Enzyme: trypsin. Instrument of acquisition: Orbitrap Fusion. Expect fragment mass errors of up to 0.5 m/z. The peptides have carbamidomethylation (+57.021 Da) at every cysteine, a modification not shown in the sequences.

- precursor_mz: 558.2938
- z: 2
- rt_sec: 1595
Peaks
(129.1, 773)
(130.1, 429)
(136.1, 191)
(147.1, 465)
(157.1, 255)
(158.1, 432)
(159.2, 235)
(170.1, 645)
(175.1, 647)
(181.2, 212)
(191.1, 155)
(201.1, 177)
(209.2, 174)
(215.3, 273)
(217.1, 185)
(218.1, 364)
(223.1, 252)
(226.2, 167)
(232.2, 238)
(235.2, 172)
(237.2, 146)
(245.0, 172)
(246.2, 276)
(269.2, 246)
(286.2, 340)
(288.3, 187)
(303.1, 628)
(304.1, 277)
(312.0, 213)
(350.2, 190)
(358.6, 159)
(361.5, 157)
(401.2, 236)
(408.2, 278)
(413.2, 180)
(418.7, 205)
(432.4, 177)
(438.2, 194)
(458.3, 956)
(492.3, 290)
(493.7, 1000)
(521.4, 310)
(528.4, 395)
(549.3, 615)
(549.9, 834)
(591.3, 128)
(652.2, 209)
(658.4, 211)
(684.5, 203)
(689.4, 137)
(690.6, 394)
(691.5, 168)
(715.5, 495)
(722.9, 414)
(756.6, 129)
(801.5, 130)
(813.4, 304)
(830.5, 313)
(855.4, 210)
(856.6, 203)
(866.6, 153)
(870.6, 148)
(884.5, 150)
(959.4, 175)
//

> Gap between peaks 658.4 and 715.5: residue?
It works out to 57.1, which fits glycine (G) (residue mass 57.0).

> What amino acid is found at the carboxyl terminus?
That is arginine (R).

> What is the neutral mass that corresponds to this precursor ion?
Computed: 1114.573 Da. Method: (m/z − 1.00728) × 2.

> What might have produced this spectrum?
- ERDGLLEAGR: 0.99

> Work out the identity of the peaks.
* 175.1 = y1
* 232.2 = y2
* 303.1 = y3
* 432.4 = y4
* 658.4 = y6
* 715.5 = y7
* 830.5 = y8
* 493.7 = y9 2+
* 286.2 = b2
* 401.2 = b3
* 458.3 = b4
* 684.5 = b6
* 813.4 = b7
* 884.5 = b8
* 157.1 = y1-H2O
* 269.2 = b2-NH3
* 549.3 = precursor-H2O 2+

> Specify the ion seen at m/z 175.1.
The ion observed at m/z 175.1 is y1. It represents the last residue (R), charge 1+.